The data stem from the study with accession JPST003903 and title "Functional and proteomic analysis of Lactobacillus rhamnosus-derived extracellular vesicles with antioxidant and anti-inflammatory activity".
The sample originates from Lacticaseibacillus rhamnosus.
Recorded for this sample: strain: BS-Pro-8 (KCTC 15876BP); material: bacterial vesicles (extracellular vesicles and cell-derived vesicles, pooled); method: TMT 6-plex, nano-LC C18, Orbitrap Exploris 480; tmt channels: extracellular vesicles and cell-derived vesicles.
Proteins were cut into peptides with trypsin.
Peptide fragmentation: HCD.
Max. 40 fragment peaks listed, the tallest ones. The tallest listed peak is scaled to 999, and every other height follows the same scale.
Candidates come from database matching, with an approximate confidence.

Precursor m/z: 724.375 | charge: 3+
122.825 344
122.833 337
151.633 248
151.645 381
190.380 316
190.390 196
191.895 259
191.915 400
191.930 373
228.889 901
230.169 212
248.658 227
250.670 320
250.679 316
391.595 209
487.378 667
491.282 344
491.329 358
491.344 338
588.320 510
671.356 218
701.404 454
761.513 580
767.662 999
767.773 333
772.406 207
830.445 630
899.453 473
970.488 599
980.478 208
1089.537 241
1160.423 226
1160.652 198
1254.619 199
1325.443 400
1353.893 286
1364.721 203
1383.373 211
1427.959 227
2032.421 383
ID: [TMT6plex]-DGSVIESGNLAQMQHLSR (confidence 90%)
Calculated mass: 2170.1004 Da; Explained intensity: 20%; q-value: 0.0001; Order taken from the database: D1-V4, S7-L10, Q12-R18
Peaks accounted for:
122.825 344 unknown
122.833 337 unknown
151.633 248 unknown
151.645 381 unknown
190.380 316 unknown
190.390 196 unknown
191.895 259 unknown
191.915 400 unknown
191.930 373 unknown
228.889 901 unknown
230.169 212 intact tag
248.658 227 unknown
250.670 320 unknown
250.679 316 unknown
391.595 209 unknown
487.378 667 unknown
491.282 344 unknown
491.329 358 unknown
491.344 338 unknown
588.320 510 b4
671.356 218 unknown
701.404 454 b5
761.513 580 unknown
767.662 999 unknown
767.773 333 unknown
772.406 207 unknown
830.445 630 b6
899.453 473 y7
970.488 599 y8
980.478 208 unknown
1089.537 241 unknown
1160.423 226 unknown
1160.652 198 unknown
1254.619 199 unknown
1325.443 400 unknown
1353.893 286 unknown
1364.721 203 unknown
1383.373 211 unknown
1427.959 227 unknown
2032.421 383 unknown